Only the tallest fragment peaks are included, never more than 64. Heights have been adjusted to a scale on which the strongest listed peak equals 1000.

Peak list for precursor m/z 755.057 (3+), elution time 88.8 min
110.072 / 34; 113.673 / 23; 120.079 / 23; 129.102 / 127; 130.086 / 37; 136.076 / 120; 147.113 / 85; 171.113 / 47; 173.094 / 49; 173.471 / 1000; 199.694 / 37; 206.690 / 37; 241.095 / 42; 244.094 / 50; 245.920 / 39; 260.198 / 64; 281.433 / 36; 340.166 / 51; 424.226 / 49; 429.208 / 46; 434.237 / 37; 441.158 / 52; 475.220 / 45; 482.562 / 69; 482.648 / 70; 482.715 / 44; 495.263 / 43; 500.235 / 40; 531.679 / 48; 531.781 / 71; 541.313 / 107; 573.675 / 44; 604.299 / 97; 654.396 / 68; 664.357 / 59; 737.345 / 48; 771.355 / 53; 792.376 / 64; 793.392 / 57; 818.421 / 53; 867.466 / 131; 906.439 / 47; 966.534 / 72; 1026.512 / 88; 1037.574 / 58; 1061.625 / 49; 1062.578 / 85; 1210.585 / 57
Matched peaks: y1 +K at 147.113, y2 +I at 260.198, y5 +GSH at 541.313, y6 +I at 654.396, y9 +NEE at 1026.512, y16²⁺ at 818.421, b5 at 500.235, b9 at 867.466, b9²⁺ at 434.237, b10 +V at 966.534, b11 +A at 1037.574, y1-H2O at 129.102, y1-NH3 at 130.086, imm(H) at 110.072
Interpretation: (fo)-LASEAKPAAVAAENEEIGSHIK
Certainty: 30%
Lower-ranked matches: LAS(fo)EAKPAAVAAENEEIGSHIK (confidence 5%)
Same sequence; the site is what is uncertain.
Precursor neutral mass: 2262.149 Da

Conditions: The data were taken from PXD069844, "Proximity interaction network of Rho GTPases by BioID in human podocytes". The sample under study is from Homo sapiens. Recorded for this sample: material: immortalized podocytes, streptavidin pulldown; treatment: BioID bait Cdc42; genotype: wild type. Protease for the digest: trypsin. Instrument of acquisition: Orbitrap Fusion.